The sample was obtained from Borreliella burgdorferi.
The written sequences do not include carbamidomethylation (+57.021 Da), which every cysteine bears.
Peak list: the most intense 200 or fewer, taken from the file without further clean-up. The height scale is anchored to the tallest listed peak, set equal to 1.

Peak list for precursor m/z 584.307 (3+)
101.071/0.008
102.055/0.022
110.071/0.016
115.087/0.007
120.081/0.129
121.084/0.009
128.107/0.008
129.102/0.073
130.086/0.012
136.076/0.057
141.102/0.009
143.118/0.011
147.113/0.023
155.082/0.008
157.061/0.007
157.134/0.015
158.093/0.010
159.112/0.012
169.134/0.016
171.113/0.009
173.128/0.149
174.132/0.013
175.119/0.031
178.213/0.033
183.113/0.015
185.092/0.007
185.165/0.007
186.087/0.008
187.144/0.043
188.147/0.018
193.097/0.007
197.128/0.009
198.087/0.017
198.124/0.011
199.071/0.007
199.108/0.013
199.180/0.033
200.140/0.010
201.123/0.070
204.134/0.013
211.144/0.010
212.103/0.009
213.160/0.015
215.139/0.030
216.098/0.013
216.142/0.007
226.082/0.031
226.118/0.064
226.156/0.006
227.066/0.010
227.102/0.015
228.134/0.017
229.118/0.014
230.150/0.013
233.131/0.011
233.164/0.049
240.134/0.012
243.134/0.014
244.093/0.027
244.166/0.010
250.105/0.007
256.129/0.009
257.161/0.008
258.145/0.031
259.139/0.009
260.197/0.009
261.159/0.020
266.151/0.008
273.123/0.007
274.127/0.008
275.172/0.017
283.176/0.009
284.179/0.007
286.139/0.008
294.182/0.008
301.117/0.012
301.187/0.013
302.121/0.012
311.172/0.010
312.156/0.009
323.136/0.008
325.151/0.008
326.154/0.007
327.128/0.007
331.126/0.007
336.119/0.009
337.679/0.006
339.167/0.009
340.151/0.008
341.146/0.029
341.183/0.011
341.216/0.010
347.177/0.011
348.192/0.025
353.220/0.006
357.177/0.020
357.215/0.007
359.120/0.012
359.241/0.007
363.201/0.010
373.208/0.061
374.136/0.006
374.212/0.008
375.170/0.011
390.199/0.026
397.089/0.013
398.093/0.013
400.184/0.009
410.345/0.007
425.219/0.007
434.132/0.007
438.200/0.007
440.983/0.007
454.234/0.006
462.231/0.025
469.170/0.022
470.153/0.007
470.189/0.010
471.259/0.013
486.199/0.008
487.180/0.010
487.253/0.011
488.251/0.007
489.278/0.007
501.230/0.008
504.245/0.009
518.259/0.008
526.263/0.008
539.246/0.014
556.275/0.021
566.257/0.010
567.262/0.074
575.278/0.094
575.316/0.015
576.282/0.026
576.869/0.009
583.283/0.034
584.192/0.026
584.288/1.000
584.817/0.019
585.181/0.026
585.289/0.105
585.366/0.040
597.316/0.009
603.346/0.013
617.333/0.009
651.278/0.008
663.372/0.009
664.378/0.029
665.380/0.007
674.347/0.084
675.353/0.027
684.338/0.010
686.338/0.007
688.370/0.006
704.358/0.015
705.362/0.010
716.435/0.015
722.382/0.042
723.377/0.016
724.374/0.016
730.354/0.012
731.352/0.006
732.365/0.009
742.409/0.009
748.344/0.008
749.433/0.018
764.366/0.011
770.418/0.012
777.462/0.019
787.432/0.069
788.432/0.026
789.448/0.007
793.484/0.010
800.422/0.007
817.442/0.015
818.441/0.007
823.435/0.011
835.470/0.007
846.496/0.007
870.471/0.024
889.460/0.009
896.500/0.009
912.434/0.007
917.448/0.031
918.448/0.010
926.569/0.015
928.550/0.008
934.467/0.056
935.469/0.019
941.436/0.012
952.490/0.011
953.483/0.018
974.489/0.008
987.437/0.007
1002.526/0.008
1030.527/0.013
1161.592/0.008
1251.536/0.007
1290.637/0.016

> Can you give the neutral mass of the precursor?
A neutral mass of 1749.899 Da follows from (m/z − 1.00728) × 3.

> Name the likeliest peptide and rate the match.
SLFIENIM[Oxidation]IVGQDQK
P(correct): 99%

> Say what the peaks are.
101.071 Q immonium; 102.055 E immonium; 120.081 F immonium; 121.084 F immonium M+1; 129.102 y1-H2O+; 130.086 y1-NH3+; 147.113 y1+; 173.128 a2+; 174.132 a2+ M+1; 183.113 b2-H2O+; 201.123 b2+; 257.161 y2-H2O+; 258.145 y2-NH3+; 275.172 y2+; 301.117 int(GQD); 337.679 y6++; 339.167 int(IEN-H2O); 348.192 b3+; 357.177 int(IEN); 374.212 int(IM[Oxidation]I); 375.170 int(NIM[Oxidation]); 390.199 y3+; 400.184 int(VGQD); 488.251 int(NIM[Oxidation]I); 501.230 y4-NH3+; 504.245 int(FIEN); 518.259 y4+; 575.278 y5+; 576.282 y5+ M+1; 674.347 y6+; 675.353 y6+ M+1; 704.358 b6+; 705.362 b6+ M+1; 787.432 y7+; 788.432 y7+ M+1; 789.448 a7+; 800.422 b7-NH3+; 817.442 b7+; 818.441 b7+ M+1; 823.435 y14-H2O++; 870.471 y8-CH4SO+; 917.448 y8-NH3+; 918.448 y8-NH3+ M+1; 934.467 y8+; 935.469 y8+ M+1; 1030.527 y9-NH3+; 1161.592 y10+; 1290.637 y11+

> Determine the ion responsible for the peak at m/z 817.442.
m/z 817.442 = b7+; the first 7 residues (SLFIENI), charge 1+.